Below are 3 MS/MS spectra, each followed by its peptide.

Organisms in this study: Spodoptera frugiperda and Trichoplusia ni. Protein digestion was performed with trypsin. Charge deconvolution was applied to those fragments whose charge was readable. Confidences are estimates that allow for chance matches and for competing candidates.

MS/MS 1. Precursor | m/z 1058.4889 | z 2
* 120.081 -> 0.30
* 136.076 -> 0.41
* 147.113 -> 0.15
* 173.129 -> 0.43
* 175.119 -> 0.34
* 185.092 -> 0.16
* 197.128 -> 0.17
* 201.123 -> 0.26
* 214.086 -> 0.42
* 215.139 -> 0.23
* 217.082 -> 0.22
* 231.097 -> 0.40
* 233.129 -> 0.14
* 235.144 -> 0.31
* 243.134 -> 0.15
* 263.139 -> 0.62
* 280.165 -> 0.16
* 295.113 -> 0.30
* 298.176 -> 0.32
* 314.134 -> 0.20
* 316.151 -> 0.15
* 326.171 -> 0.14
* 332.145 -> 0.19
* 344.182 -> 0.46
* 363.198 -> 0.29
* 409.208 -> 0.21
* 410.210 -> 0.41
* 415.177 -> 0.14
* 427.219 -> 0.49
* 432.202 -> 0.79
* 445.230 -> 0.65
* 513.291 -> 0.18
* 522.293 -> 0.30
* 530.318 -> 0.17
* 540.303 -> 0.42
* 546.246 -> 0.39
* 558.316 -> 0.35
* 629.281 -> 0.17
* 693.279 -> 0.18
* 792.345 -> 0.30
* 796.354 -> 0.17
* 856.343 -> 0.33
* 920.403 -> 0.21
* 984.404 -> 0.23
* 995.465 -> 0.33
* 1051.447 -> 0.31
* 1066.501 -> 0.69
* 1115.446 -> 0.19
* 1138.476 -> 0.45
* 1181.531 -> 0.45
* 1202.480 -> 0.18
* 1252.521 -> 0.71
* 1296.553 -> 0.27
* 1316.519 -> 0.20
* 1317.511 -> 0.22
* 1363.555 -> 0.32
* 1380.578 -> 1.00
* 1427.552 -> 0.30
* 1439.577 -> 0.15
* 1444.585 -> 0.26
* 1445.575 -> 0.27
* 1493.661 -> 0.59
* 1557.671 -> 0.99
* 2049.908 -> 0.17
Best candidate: LTTELIQNSMQYM[Oxidation]NPC[Carbamidomethyl]R at M+1
Probability correct: 98%
Other candidates: -
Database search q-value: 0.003
Order taken from the database: L1-T2, T3-E4, P15-C16
Interpreted peaks:
* 120.081 -> 0.30 = ?
* 136.076 -> 0.41 = imm(Y)
* 147.113 -> 0.15 = ?
* 173.129 -> 0.43 = ?
* 175.119 -> 0.34 = y1
* 185.092 -> 0.16 = ?
* 197.128 -> 0.17 = b2-H2O
* 201.123 -> 0.26 = ?
* 214.086 -> 0.42 = ?
* 215.139 -> 0.23 = b2
* 217.082 -> 0.22 = ?
* 231.097 -> 0.40 = ?
* 233.129 -> 0.14 = ?
* 235.144 -> 0.31 = ?
* 243.134 -> 0.15 = ?
* 263.139 -> 0.62 = ?
* 280.165 -> 0.16 = ?
* 295.113 -> 0.30 = ?
* 298.176 -> 0.32 = b3-H2O
* 314.134 -> 0.20 = int(TTE-H2O)
* 316.151 -> 0.15 = ?
* 326.171 -> 0.14 = int(TEL-H2O)
* 332.145 -> 0.19 = int(TTE)
* 344.182 -> 0.46 = int(TEL)
* 363.198 -> 0.29 = ?
* 409.208 -> 0.21 = ?
* 410.210 -> 0.41 = ?
* 415.177 -> 0.14 = y3-NH3
* 427.219 -> 0.49 = b4-H2O
* 432.202 -> 0.79 = y3
* 445.230 -> 0.65 = b4
* 513.291 -> 0.18 = ?
* 522.293 -> 0.30 = ?
* 530.318 -> 0.17 = a5
* 540.303 -> 0.42 = b5-H2O
* 546.246 -> 0.39 = y4
* 558.316 -> 0.35 = b5
* 629.281 -> 0.17 = y5-CH4SO
* 693.279 -> 0.18 = y5
* 792.345 -> 0.30 = y6-CH4SO
* 796.354 -> 0.17 = ?
* 856.343 -> 0.33 = y6
* 920.403 -> 0.21 = y7-CH4SO
* 984.404 -> 0.23 = y7
* 995.465 -> 0.33 = ?
* 1051.447 -> 0.31 = y8-CH4SO
* 1066.501 -> 0.69 = ?
* 1115.446 -> 0.19 = y8
* 1138.476 -> 0.45 = y9-CH4SO
* 1181.531 -> 0.45 = ?
* 1202.480 -> 0.18 = y9
* 1252.521 -> 0.71 = y10-CH4SO
* 1296.553 -> 0.27 = ?
* 1316.519 -> 0.20 = y10
* 1317.511 -> 0.22 = y10 isotope
* 1363.555 -> 0.32 = ?
* 1380.578 -> 1.00 = y11-CH4SO
* 1427.552 -> 0.30 = y11-NH3
* 1439.577 -> 0.15 = ?
* 1444.585 -> 0.26 = y11
* 1445.575 -> 0.27 = y11 isotope
* 1493.661 -> 0.59 = y12-CH4SO
* 1557.671 -> 0.99 = y12
* 2049.908 -> 0.17 = ?

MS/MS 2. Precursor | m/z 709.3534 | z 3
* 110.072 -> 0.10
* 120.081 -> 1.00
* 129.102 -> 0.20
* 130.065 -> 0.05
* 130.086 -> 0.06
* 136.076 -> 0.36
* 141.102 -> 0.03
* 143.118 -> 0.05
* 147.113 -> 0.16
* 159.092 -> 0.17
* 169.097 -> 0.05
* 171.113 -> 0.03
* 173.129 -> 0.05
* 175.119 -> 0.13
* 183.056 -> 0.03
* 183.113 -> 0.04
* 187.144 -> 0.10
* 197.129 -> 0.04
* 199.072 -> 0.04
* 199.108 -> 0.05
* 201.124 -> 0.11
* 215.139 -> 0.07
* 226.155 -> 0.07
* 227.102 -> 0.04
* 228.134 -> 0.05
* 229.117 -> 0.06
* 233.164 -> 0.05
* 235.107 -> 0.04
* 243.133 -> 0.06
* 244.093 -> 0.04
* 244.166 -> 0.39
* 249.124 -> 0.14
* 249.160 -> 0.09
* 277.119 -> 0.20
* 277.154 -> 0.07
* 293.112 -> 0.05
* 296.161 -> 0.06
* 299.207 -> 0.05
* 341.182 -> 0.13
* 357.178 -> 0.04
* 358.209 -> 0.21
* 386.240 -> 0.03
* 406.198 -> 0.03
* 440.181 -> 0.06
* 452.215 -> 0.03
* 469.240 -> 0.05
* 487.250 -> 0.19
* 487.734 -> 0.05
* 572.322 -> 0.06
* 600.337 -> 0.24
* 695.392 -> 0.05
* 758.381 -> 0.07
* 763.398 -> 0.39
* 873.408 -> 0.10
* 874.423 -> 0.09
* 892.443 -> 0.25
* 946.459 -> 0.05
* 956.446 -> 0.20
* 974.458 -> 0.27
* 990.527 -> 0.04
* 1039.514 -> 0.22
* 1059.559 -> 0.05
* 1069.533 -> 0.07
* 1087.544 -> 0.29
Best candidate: KGISWGEDTLFEYLENPK
Probability correct: 99%
Other candidates: -
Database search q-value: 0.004
Order taken from the database: K1-I3, G6-E7
Interpreted peaks:
* 110.072 -> 0.10 = ?
* 120.081 -> 1.00 = imm(F)
* 129.102 -> 0.20 = y1-H2O
* 130.065 -> 0.05 = ?
* 130.086 -> 0.06 = y1-NH3
* 136.076 -> 0.36 = imm(Y)
* 141.102 -> 0.03 = b3-H2O^2+
* 143.118 -> 0.05 = int(GI-CO)
* 147.113 -> 0.16 = y1
* 159.092 -> 0.17 = imm(W)
* 169.097 -> 0.05 = b2-NH3
* 171.113 -> 0.03 = int(GI)
* 173.129 -> 0.05 = int(IS-CO)
* 175.119 -> 0.13 = ?
* 183.056 -> 0.03 = ?
* 183.113 -> 0.04 = int(IS-H2O)
* 187.144 -> 0.10 = int(TL-CO)
* 197.129 -> 0.04 = int(TL-H2O)
* 199.072 -> 0.04 = ?
* 199.108 -> 0.05 = ?
* 201.124 -> 0.11 = int(IS)
* 215.139 -> 0.07 = int(TL)
* 226.155 -> 0.07 = y2-H2O
* 227.102 -> 0.04 = ?
* 228.134 -> 0.05 = ?
* 229.117 -> 0.06 = ?
* 233.164 -> 0.05 = ?
* 235.107 -> 0.04 = ?
* 243.133 -> 0.06 = int(LE)
* 244.093 -> 0.04 = int(EN)
* 244.166 -> 0.39 = y2
* 249.124 -> 0.14 = int(FE-CO)
* 249.160 -> 0.09 = int(YL-CO)
* 277.119 -> 0.20 = int(FE)
* 277.154 -> 0.07 = int(YL)
* 293.112 -> 0.05 = int(EY)
* 296.161 -> 0.06 = ?
* 299.207 -> 0.05 = b3
* 341.182 -> 0.13 = y3-NH3
* 357.178 -> 0.04 = int(LEN)
* 358.209 -> 0.21 = y3
* 386.240 -> 0.03 = b4
* 406.198 -> 0.03 = int(EYL)
* 440.181 -> 0.06 = int(FEY)
* 452.215 -> 0.03 = ?
* 469.240 -> 0.05 = y4-H2O
* 487.250 -> 0.19 = y4
* 487.734 -> 0.05 = b9^2+
* 572.322 -> 0.06 = b5
* 600.337 -> 0.24 = y5
* 695.392 -> 0.05 = ?
* 758.381 -> 0.07 = b7
* 763.398 -> 0.39 = y6
* 873.408 -> 0.10 = b8
* 874.423 -> 0.09 = y7-H2O
* 892.443 -> 0.25 = y7
* 946.459 -> 0.05 = a9
* 956.446 -> 0.20 = b9-H2O
* 974.458 -> 0.27 = b9
* 990.527 -> 0.04 = ?
* 1039.514 -> 0.22 = y8
* 1059.559 -> 0.05 = a10
* 1069.533 -> 0.07 = b10-H2O
* 1087.544 -> 0.29 = b10

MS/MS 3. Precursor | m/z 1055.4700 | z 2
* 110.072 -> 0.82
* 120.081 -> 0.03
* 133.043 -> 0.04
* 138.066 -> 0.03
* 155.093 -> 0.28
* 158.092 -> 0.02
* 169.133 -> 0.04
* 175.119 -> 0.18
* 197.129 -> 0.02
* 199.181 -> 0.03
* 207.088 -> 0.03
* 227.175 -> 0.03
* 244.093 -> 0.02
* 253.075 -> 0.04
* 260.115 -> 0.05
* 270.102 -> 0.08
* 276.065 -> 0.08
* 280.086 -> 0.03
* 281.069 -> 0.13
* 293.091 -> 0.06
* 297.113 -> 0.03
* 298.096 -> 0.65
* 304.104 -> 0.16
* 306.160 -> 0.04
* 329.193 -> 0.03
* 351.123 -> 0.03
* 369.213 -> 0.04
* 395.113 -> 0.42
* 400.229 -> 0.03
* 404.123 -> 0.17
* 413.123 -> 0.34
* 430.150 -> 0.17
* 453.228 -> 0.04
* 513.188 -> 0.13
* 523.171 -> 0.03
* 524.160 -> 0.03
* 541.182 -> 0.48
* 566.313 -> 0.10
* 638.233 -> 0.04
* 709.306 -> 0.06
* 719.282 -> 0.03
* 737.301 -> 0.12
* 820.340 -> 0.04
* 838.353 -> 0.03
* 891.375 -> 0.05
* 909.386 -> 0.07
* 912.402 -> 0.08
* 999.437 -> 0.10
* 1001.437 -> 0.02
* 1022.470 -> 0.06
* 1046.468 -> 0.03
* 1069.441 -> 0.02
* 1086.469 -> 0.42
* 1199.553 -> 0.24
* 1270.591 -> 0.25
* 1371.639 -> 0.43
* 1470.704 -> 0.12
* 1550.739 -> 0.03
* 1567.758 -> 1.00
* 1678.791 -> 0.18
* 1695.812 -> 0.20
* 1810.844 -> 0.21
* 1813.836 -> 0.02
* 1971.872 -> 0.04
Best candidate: HC[Carbamidomethyl]DQPVTAISSGC[Carbamidomethyl]ELFMR at M+2
Probability correct: 99%
Other candidates: -
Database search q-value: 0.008
Order taken from the database: H1-C2, G12-E14
Interpreted peaks:
* 110.072 -> 0.82 = imm(H)
* 120.081 -> 0.03 = imm(F)
* 133.043 -> 0.04 = imm(C(cam))
* 138.066 -> 0.03 = ?
* 155.093 -> 0.28 = ?
* 158.092 -> 0.02 = y1-NH3
* 169.133 -> 0.04 = int(PV-CO)
* 175.119 -> 0.18 = y1
* 197.129 -> 0.02 = int(PV)
* 199.181 -> 0.03 = ?
* 207.088 -> 0.03 = ?
* 227.175 -> 0.03 = ?
* 244.093 -> 0.02 = int(DQ)
* 253.075 -> 0.04 = ?
* 260.115 -> 0.05 = ?
* 270.102 -> 0.08 = a2
* 276.065 -> 0.08 = int(C[Carbamidomethyl]D)
* 280.086 -> 0.03 = b2-H2O
* 281.069 -> 0.13 = ?
* 293.091 -> 0.06 = ?
* 297.113 -> 0.03 = ?
* 298.096 -> 0.65 = b2
* 304.104 -> 0.16 = ?
* 306.160 -> 0.04 = y2
* 329.193 -> 0.03 = ?
* 351.123 -> 0.03 = ?
* 369.213 -> 0.04 = int(PVTA)
* 395.113 -> 0.42 = b3-H2O
* 400.229 -> 0.03 = ?
* 404.123 -> 0.17 = int(C[Carbamidomethyl]DQ)
* 413.123 -> 0.34 = b3
* 430.150 -> 0.17 = ?
* 453.228 -> 0.04 = y3
* 513.188 -> 0.13 = a4
* 523.171 -> 0.03 = b4-H2O
* 524.160 -> 0.03 = b4-NH3
* 541.182 -> 0.48 = b4
* 566.313 -> 0.10 = y4
* 638.233 -> 0.04 = b5
* 709.306 -> 0.06 = a6
* 719.282 -> 0.03 = ?
* 737.301 -> 0.12 = b6
* 820.340 -> 0.04 = b7-H2O
* 838.353 -> 0.03 = b7
* 891.375 -> 0.05 = b8-H2O
* 909.386 -> 0.07 = b8
* 912.402 -> 0.08 = y7
* 999.437 -> 0.10 = y8
* 1001.437 -> 0.02 = ?
* 1022.470 -> 0.06 = b9
* 1046.468 -> 0.03 = ?
* 1069.441 -> 0.02 = y9-NH3
* 1086.469 -> 0.42 = y9
* 1199.553 -> 0.24 = y10
* 1270.591 -> 0.25 = y11
* 1371.639 -> 0.43 = y12
* 1470.704 -> 0.12 = y13
* 1550.739 -> 0.03 = y14-NH3
* 1567.758 -> 1.00 = y14
* 1678.791 -> 0.18 = y15-NH3
* 1695.812 -> 0.20 = y15
* 1810.844 -> 0.21 = y16
* 1813.836 -> 0.02 = ?
* 1971.872 -> 0.04 = ?